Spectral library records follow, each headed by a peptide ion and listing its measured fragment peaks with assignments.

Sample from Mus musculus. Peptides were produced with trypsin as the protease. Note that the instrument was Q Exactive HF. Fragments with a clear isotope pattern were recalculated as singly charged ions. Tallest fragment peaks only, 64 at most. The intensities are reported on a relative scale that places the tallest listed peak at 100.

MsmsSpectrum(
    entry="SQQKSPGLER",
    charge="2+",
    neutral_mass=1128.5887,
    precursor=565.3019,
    mz_values=[105.067, 110.072, 116.071, 129.067, 129.103, 131.118, 143.082, 144.048, 156.078, 160.043, 164.035, 171.077, 175.120, 178.054, 181.061, 189.088, 197.129, 199.072, 199.181, 210.026, 215.140, 216.099, 226.021, 227.176, 231.088, 239.115, 240.098, 242.151, 243.135, 256.094, 273.120, 284.059, 289.163, 309.120, 314.069, 316.163, 326.147, 327.131, 337.072, 338.056, 344.080, 344.158, 355.083, 379.713, 386.090, 403.094, 410.230, 417.248, 488.284, 512.781, 517.275, 559.285, 616.343, 658.353, 673.365, 758.420, 786.449, 857.487, 888.440, 888.486, 909.372, 914.508, 1001.490, 1017.524],
    intensity_values=[38, 4, 12, 3, 8, 4, 9, 36, 4, 10, 3, 4, 18, 35, 20, 7, 3, 10, 11, 62, 23, 44, 6, 15, 11, 3, 4, 9, 15, 4, 30, 14, 8, 6, 9, 5, 4, 6, 24, 3, 26, 14, 29, 3, 3, 4, 7, 4, 9, 7, 6, 27, 9, 5, 71, 4, 47, 14, 3, 11, 8, 100, 6, 4],
    assignment=["", "", "", "", "", "", "", "", "", "", "", "", "y1", "", "", "", "", "b2-NH3", "", "", "", "b2", "", "", "", "", "", "", "", "", "", "", "", "", "", "a3", "b3-H2O", "b3-NH3", "", "", "", "b3", "", "", "", "", "", "y3", "", "y9-H2O++", "", "b5", "", "y6", "", "", "y7", "", "", "", "", "y8", "", ""]
)
Estimated confidence: 99%

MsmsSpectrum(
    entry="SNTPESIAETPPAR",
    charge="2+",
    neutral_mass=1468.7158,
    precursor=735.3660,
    mz_values=[100.787, 102.411, 104.182, 105.859, 107.149, 109.165, 109.856, 116.019, 118.537, 120.081, 129.103, 136.075, 137.386, 157.814, 166.087, 175.120, 184.389, 185.215, 199.109, 201.124, 202.083, 210.026, 215.140, 227.103, 232.505, 243.134, 244.131, 259.104, 263.945, 266.706, 280.930, 310.141, 314.136, 367.503, 368.010, 392.600, 424.148, 440.263, 524.531, 541.311, 584.306, 651.341, 670.353, 705.020, 711.334, 741.392, 854.478, 867.918, 941.508, 960.477, 1011.639, 1143.659, 1167.604, 1172.857, 1215.326, 1237.967, 1250.644, 1267.024, 1288.482],
    intensity_values=[7, 7, 17, 6, 7, 6, 7, 10, 8, 36, 10, 13, 6, 9, 37, 36, 7, 9, 9, 8, 75, 9, 19, 13, 7, 18, 9, 18, 15, 7, 11, 16, 12, 8, 65, 7, 7, 100, 8, 39, 20, 9, 41, 8, 8, 90, 9, 9, 62, 9, 8, 8, 62, 11, 8, 7, 27, 14, 9],
    assignment=["", "", "", "", "", "", "", "", "", "", "", "", "", "", "", "y1", "", "", "int(TP)", "int(SI)", "b2", "", "", "int(PE)", "", "", "", "", "", "", "", "", "int(PES)", "", "", "", "", "y4", "", "y5", "y11++", "", "y6", "", "b7-H2O", "y7", "y8", "", "y9", "", "", "", "y11", "", "", "", "y12-H2O", "", ""]
)
Estimated confidence: 99%